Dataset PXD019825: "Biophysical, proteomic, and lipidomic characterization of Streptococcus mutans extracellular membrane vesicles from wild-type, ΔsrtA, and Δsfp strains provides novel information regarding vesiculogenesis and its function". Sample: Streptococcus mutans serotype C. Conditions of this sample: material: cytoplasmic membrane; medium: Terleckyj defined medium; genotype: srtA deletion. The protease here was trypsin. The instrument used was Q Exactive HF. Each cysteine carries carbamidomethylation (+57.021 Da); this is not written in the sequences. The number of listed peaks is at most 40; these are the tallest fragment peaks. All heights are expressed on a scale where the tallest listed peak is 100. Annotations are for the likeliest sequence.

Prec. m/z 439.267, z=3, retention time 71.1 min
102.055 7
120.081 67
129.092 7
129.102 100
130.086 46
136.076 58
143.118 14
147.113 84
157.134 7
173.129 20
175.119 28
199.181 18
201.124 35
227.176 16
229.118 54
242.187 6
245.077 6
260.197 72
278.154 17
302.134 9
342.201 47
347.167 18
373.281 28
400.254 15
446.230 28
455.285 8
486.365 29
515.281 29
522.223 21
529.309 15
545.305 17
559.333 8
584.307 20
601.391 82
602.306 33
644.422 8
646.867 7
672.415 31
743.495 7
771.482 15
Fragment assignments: [(129.10, "y1-H2O"), (130.09, "y1-NH3"), (147.11, "y1"), (242.19, "y2-H2O"), (260.20, "y2"), (342.20, "LDL internal"), (373.28, "y3"), (400.25, "b4"), (455.29, "LDLI internal"), (486.37, "y4"), (515.28, "b5"), (584.31, "b6-H2O"), (601.39, "y5")]
Peptide: KTGIDSLDLIIK (prob. 99%)
Molecular formula: C59H106N14O19
Monoisotopic mass: 1314.7759 Da
Intensity explained: 50%
Protein's organism: Streptococcus mutans
Probably mixed in: LRFAALVVVGDR (3+), giving y1 175.12, y3 347.17, y5 545.31, b5 559.33, b6 672.42, b7 771.48